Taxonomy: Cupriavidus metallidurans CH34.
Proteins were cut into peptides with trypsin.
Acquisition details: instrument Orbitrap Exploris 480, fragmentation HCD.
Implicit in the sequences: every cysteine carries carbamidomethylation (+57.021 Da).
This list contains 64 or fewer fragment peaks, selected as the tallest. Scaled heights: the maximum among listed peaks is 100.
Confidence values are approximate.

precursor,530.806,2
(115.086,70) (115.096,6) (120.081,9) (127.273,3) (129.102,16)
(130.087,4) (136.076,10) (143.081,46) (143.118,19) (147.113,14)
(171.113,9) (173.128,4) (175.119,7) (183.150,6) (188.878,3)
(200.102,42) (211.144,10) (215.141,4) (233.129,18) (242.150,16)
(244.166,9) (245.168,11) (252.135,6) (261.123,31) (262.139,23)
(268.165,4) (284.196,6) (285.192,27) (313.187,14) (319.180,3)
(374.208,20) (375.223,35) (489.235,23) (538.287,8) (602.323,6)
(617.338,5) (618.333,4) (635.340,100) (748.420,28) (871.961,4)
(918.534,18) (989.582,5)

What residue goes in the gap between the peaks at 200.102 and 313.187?
The observed gap, 113.085, agrees with the residue mass of leucine or isoleucine (L/I), 113.084.

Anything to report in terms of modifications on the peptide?
Nope.

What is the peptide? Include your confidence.
AAGLLPYLDK
Confidence: near certain, 99%

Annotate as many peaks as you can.
147.113 is y1; 262.139 is y2; 375.223 is y3; 538.287 is y4; 635.340 is y5; 748.420 is y6; 918.534 is y8; 143.081 is b2; 200.102 is b3; 313.187 is b4; 129.102 is y1-18; 130.087 is y1-17; 115.086 is a2; 285.192 is a4; 143.118 is internal GL-28; 171.113 is internal GL; 183.150 is internal LP-28; 211.144 is internal LP; 233.129 is internal PY-28; 242.150 is internal AGL; 261.123 is internal PY; 284.196 is internal GLL; 374.208 is internal LPY; 489.235 is internal PYLD; 136.076 is immonium Y

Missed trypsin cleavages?
The peptide contains none.